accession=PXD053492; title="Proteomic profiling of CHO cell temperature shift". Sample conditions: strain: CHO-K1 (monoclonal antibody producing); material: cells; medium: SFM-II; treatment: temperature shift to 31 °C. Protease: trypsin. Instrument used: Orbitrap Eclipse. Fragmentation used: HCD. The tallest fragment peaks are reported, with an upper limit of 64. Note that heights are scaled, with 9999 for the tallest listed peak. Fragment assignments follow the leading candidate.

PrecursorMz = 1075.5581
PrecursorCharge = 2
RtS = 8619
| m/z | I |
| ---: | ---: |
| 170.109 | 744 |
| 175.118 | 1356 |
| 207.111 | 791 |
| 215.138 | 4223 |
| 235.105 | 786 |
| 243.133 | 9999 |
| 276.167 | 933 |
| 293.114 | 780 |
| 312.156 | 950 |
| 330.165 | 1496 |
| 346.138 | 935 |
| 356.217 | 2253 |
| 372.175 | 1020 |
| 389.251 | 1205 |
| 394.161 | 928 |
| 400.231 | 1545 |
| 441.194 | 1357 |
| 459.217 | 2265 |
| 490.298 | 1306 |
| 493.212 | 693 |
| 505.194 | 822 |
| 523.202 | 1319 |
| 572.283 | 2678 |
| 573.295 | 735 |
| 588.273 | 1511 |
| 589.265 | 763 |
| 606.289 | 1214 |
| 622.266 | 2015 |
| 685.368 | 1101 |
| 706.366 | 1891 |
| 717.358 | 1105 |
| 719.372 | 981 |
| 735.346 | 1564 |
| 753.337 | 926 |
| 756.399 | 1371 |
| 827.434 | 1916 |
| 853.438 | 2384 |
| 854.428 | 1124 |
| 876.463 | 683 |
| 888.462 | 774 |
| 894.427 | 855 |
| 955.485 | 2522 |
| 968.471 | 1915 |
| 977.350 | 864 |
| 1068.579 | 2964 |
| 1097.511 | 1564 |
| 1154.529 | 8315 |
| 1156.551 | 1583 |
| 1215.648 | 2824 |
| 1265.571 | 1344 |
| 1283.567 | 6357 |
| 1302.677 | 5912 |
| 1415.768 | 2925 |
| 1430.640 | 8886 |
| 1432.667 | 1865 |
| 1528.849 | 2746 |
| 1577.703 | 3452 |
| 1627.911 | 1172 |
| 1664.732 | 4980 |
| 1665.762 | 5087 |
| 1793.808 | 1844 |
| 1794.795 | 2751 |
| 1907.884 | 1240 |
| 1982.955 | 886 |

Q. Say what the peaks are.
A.
m/z 175.12: y1
m/z 400.23: y3
m/z 572.28: y5
m/z 685.37: y6
m/z 756.40: y7
m/z 827.43: y8
m/z 955.49: y9
m/z 1068.58: y10
m/z 1215.65: y11
m/z 1302.68: y12
m/z 1415.77: y13
m/z 1528.85: y14
m/z 1627.91: y15
m/z 394.16: b3
m/z 523.20: b4
m/z 622.27: b5
m/z 735.35: b6
m/z 505.19: b4-H2O

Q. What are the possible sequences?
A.
1) ETYEVLLSFIQAALGDQPR [0.98]
Likely also present: IEIESFFEGEDFSETLTR (2+), giving b2 243.13, y2 276.17, b3 356.22, y3 389.25, y4 490.30, y7 853.44, y8 968.47, y9 1097.51, y10 1154.53, y11 1283.57, y12 1430.64, y13 1577.70, y14 1664.73